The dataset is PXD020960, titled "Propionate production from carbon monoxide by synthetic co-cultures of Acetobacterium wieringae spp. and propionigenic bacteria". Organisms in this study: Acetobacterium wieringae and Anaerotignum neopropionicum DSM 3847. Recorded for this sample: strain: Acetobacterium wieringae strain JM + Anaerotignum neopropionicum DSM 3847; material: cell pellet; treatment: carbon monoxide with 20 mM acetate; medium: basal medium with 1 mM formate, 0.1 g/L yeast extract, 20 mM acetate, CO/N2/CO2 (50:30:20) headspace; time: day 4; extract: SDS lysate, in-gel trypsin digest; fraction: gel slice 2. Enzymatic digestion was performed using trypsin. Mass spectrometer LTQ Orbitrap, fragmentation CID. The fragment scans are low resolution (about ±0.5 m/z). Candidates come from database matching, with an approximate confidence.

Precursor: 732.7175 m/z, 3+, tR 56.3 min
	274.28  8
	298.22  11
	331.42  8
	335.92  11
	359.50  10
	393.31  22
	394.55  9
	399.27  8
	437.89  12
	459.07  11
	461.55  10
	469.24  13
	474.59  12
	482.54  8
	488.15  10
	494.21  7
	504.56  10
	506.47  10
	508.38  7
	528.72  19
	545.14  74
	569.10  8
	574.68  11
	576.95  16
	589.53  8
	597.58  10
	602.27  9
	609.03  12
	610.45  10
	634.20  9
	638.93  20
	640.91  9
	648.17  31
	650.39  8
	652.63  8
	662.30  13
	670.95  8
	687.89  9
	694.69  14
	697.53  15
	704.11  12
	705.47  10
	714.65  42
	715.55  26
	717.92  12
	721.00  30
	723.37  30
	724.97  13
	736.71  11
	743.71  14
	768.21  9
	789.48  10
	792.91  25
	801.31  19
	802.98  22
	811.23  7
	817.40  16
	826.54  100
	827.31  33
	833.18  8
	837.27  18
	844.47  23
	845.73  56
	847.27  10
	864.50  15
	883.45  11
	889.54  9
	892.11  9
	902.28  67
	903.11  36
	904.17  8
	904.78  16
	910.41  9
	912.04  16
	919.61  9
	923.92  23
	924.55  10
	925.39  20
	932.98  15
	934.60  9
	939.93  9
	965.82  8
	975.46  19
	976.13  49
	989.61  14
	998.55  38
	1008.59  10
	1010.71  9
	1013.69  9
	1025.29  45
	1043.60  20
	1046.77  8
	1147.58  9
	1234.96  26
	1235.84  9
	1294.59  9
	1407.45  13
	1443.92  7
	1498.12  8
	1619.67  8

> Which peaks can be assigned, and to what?
393.31 [y3 +FVK], 934.60 [y8], 569.10 [y10^2+ +SD], 597.58 [y11^2+ +G], 1294.59 [y12 +T], 648.17 [y12^2+], 1407.45 [y13 +I], 826.54 [y15^2+ +PF], 932.98 [y17^2+ +NV], 998.55 [y18^2+ +M], 545.14 [b5], 789.48 [b7 +PF], 1147.58 [b11], 1619.67 [b15], 845.73 [b16^2+ +A], 976.13 [b18^2+ +LF], 1025.29 [b19^2+ +V], 488.15 [y4-H2O], 801.31 [b15-H2O^2+], 902.28 [b8 or b17^2+]

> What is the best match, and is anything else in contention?
SLMNVPFITGSDELDALFVK
Posterior probability: 0.99
Alternative assignments: none

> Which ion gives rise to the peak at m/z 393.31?
m/z 393.31 is identified as y3, representing the last 3 residues (FVK), charge 1+.